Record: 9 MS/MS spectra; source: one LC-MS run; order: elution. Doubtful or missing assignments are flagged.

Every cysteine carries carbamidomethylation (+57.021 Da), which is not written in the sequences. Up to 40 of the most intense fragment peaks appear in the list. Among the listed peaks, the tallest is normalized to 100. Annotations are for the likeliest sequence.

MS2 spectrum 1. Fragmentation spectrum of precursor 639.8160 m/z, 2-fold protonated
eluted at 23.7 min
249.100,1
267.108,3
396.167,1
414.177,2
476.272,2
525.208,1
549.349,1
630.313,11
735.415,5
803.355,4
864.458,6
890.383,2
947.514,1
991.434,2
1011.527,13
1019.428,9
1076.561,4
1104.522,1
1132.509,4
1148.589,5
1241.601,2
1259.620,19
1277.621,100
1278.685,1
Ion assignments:
y4 476.272
y8 947.514
y9 +Q[Deamidated] 1076.561
b7 803.355
b8 +S 890.383
b9 +E 1019.428
b10 +L 1132.509
a9 991.434
a10 1104.522
Call: SDQ[Deamidated]SRLDSELK, 0.90
Molecular formula: C51H87N15O23; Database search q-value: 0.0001; Taxon: Homo sapiens; Measured neutral mass: 1277.617 Da

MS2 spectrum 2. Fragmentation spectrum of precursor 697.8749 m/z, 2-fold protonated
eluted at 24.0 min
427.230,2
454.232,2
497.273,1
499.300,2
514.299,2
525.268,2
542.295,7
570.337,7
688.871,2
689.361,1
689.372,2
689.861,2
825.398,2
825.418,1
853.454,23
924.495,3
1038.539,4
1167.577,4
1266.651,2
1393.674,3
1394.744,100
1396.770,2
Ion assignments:
y4 499.300
y5 +A 570.337
y8 +PAD 853.454
y8^2+ 427.230
y9 +A 924.495
y10 +N 1038.539
y11 +E 1167.577
y12 +V 1266.651
b5 542.295
b8 +PAD 825.418
b4-NH3 454.232
b5-NH3 525.268
a5 514.299
precursor-H2O^2+ 688.871
precursor-NH3^2+ 689.361
precursor 1394.744
precursor-H2O^2+ 13C 689.372
Call: KVENAPADAPNIR, 0.99
Molecular formula: C59H99N19O20; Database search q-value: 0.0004; Taxon: Chryseobacterium nematophagum; Measured neutral mass: 1393.735 Da; Termini: one end was not made by the enzyme

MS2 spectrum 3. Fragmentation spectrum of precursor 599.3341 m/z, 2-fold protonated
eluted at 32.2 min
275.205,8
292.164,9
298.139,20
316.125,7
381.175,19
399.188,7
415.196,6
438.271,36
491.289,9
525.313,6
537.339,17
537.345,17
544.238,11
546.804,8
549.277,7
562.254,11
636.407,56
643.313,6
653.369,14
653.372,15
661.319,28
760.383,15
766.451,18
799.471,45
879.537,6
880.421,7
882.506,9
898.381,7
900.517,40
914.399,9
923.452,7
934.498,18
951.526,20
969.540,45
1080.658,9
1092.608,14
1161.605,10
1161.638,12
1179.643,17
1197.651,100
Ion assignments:
y2 +KK 275.205
y3 +Y 438.271
y4 +V 537.339
y5 +V 636.407
y6 +Y 799.471
y7 +T 900.517
y8 +S[Dehydrated] 969.540
b3 +DLS[Dehydrated] 298.139
b4 +T 399.188
b5 +Y 562.254
b6 +V 661.319
b7 +V 760.383
b8 +Y 923.452
y7-H2O 882.506
y8-H2O 951.526
b4-H2O 381.175
b5-H2O 544.238
b6-H2O 643.313
precursor 1197.651
internal YK 292.164
Call: DLS[Dehydrated]TYVVYKK, 0.80; alternatively DLST[Dehydrated]YVVYKK, 0.05
These differ only in where the modification sits.
Measured neutral mass: 1196.654 Da

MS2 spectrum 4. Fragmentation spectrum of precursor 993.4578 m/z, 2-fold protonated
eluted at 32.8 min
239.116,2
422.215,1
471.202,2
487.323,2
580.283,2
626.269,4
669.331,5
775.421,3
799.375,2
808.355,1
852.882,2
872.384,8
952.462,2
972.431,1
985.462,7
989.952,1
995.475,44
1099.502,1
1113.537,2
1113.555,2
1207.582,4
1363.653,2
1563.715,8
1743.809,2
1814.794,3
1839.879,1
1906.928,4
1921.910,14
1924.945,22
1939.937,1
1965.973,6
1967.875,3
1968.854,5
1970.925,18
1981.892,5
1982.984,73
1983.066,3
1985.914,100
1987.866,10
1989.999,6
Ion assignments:
y5 669.331
b4 422.215
b6 +GT 580.283
b8 +YQ[Deamidated] 872.384
b10 +QI 1113.537
precursor 1985.914
Call: AVNHGTYQ[Deamidated]QIGM[Oxidation]PFYDK, 0.50; alternatively AVNHGTYQQIGM[Oxidation]PFYDK with an M+1 precursor, 0.05; alternatively something else, 0.45
A deamidated peptide is hard to tell from a heavier isotope of the unmodified one.
Measured neutral mass: 1984.901 Da

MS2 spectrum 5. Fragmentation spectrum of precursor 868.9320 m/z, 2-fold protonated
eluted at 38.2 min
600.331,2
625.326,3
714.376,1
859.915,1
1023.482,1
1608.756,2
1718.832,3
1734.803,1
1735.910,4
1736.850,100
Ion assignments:
y5 625.326
y8 +PWD 1023.482
y13 1608.756
b5 600.331
b6 +N 714.376
precursor-H2O^2+ 859.915
precursor 1736.850
Call: KQLTENPWDTFETK, 0.90
Molecular formula: C78H117N19O26; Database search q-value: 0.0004; Taxon: Chryseobacterium nematophagum; Measured neutral mass: 1735.849 Da; Termini: one end was not made by the enzyme

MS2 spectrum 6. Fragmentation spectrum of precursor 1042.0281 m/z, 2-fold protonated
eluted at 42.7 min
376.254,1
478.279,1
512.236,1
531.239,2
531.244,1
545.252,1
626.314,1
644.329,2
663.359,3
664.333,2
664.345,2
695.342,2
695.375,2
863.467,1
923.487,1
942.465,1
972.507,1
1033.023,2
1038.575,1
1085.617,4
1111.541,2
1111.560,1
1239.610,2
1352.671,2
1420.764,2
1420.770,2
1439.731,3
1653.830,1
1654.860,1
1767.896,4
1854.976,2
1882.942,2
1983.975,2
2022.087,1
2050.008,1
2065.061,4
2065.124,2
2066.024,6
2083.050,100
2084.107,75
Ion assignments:
y3 +TKK 376.254
y6 +SMT 695.375
y8 +EV 923.487
y10 +GM 1111.541
y11 +Q 1239.610
y12 +L 1352.671
y13 +S 1439.731
y15 +TL 1653.830
y16 +N 1767.896
y17 +D 1882.942
y18 +T 1983.975
b5 531.239
b6 +L 644.329
b9 +SLQ 972.507
b6-H2O 626.314
precursor-H2O^2+ 1033.023
precursor 2083.050
Call: VTDNTLSLQGMEVSMTTKK, 0.90
Molecular formula: C86H151N23O32S2; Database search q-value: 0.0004; Measured neutral mass: 2082.042 Da; Termini: one end was not made by the enzyme

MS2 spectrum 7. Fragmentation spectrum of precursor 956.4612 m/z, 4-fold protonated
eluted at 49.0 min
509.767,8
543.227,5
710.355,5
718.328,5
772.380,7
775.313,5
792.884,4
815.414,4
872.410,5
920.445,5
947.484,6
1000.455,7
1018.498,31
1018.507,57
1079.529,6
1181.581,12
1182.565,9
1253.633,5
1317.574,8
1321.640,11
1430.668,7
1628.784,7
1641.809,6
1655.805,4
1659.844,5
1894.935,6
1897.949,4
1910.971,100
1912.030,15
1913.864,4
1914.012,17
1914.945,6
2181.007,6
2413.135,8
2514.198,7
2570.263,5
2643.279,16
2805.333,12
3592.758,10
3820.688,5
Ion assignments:
y8 1018.507
y9 +Y 1181.581
y19 2181.007
y22^2+ +IIV 1253.633
y31 3592.758
b6 775.313
b11 1317.574
b12 +I 1430.668
b13^2+ +I 772.380
b22 2514.198
b24^2+ +GA 1321.640
b25 +Y 2805.333
Call: MVDWQDGEEKVIIVGPNKQ[Deamidated]SCVGAYPMECLQIK, 0.45; alternatively MVDWQDGEEKVIIVGPN[Deamidated]KQSCVGAYPMECLQIK, 0.35; alternatively something else, 0.20
These differ only in where the modification sits.
Measured neutral mass: 3821.816 Da

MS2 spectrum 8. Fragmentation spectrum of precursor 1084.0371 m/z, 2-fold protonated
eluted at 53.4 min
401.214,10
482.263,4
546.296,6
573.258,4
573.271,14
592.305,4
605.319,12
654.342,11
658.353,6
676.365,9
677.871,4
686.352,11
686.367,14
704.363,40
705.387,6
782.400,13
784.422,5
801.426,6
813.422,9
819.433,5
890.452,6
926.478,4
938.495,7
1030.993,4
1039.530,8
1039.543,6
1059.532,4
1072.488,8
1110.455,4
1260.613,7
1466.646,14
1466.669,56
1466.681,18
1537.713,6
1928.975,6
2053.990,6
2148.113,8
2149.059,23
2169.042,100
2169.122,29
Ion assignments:
y4 482.263
y6 +AT 654.342
y7 +Q 782.400
y9 +GV 938.495
y10 +T 1039.543
b6 705.387
Call: IYTDLVN[Deamidated]SGYTGVQATYTAK with an M+1 precursor, 0.60; alternatively something else, 0.40
Measured neutral mass: 2166.060 Da (M+1 peak)

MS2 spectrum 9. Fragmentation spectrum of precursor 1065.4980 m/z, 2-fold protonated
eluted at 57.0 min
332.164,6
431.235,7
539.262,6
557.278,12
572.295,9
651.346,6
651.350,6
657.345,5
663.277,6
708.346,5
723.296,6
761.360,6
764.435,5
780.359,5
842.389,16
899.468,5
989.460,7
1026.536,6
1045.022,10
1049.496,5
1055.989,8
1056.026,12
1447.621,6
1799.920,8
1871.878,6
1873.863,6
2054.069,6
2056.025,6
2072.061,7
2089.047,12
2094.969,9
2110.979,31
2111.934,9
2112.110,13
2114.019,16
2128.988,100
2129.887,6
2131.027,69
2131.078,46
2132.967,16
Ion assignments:
y5 651.346
y6 +I 764.435
y15-NH3^2+ 842.389
Call: AWN[Deamidated]GTSDFNTGDVIIFSER, 0.30; alternatively AWNGTSDFNTGDVIIFSER with an M+1 precursor, 0.25; alternatively something else, 0.45
A deamidated peptide is hard to tell from a heavier isotope of the unmodified one.
Measured neutral mass: 2128.981 Da

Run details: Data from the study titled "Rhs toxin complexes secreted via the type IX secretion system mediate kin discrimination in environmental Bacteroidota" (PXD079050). Source species: Chryseobacterium nematophagum. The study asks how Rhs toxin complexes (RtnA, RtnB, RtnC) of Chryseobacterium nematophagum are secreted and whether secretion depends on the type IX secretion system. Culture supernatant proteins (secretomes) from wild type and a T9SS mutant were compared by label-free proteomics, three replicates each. Recorded for this sample: material: culture supernatant (secreted proteins); genotype: wild type; time: overnight culture; extract: TCA precipitation. Protein cleavage by trypsin. Spectra from timsTOF HT.